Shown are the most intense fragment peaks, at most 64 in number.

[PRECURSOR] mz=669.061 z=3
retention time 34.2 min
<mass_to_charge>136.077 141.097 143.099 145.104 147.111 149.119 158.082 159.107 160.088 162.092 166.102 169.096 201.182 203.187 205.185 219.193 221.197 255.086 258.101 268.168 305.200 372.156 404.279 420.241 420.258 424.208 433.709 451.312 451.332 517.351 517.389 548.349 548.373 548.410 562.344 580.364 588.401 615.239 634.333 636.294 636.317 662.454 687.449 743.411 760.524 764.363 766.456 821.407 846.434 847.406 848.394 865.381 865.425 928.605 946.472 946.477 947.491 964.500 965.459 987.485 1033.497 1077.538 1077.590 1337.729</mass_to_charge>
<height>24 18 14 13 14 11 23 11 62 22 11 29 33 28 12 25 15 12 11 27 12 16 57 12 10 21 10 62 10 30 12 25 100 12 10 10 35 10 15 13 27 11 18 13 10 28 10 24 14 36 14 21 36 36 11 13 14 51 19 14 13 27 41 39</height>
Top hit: [+304.2054]-DSEQTVIPAVIPK[+304.2054]
Estimated confidence: firm
Mods: an iTRAQ 8-plex tag on the N-terminus and an iTRAQ 8-plex tag on K13; Chemical formula: C76[13C]14H153N21[15N]2O27; Theoretical neutral mass: 2004.1717 Da; Intensity explained: 34%; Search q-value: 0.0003; Source protein: Serine/threonine-protein kinase WNK1 (Wnk1, P83741); Location: 1978-1990; Precursor neutral mass: 2004.161 Da; Residues the ladder does not order: S2-E3, P8-A9, V10-I11
Interpreted peaks: y1 = 451.312, y2 = 548.373, y4 = 760.524, y6 = 928.605, b1 = 420.241, b3 = 636.317, b4 = 764.363, b5 = 865.425, b6 = 964.500, b7 = 1077.590, b5-H2O = 847.406, b5-NH3 = 848.394, b6-H2O = 946.477, internal PAV = 268.168

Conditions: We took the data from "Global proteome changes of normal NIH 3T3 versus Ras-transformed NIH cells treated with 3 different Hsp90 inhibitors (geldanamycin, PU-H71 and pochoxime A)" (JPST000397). The biological source of the sample is Mus musculus. Sample conditions: material: cultured fibroblast cells; time: 24 h treatment; medium: DMEM with 10% fetal bovine serum; mixed in run: normal NIH-3T3 and Ras-transformed NIH-3T3 cells treated with vehicle (DMSO), geldanamycin, PU-H71 or pochoxime A. Proteolysis: trypsin. Which instrument? TripleTOF 5600.